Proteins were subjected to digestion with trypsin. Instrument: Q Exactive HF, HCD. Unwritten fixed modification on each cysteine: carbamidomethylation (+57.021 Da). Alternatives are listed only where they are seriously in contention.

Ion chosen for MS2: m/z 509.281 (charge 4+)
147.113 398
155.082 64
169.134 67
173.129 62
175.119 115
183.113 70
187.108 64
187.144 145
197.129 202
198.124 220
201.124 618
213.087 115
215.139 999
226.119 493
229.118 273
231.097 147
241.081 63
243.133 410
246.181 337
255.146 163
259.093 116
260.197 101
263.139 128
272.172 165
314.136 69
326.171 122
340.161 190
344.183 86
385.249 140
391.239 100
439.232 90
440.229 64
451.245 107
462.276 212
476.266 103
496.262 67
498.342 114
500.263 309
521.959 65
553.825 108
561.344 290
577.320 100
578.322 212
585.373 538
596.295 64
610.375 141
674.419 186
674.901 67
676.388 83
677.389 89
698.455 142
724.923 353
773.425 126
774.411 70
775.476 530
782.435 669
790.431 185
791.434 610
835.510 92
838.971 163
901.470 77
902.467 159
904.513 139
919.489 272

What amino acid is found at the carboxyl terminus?
R = arginine.

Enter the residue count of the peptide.
The peptide has 17 residues.

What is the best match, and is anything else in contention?
VEEIDTQIRDHLSLLPR
Chance of being right: 0.99

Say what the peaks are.
y1 175.12
a2 201.12
b2 229.12
y2-NH3 255.15
y2 272.17
y4 498.34
y13^3 521.96
y9^2 553.83
y5 585.37
y10^2 610.38
y6 698.46
y12^2 724.92
y13-H2O^2 773.43
y13^2 782.44
y7 835.51
y14^2 838.97
Likely also present: LETIVAMLK, charge 2, m/z 509.31; its peaks: y1 147.11, b2 243.13, y2 260.20, b3 344.18, y3 391.24, y4 462.28, y5 561.34, y7 775.48, y8 904.51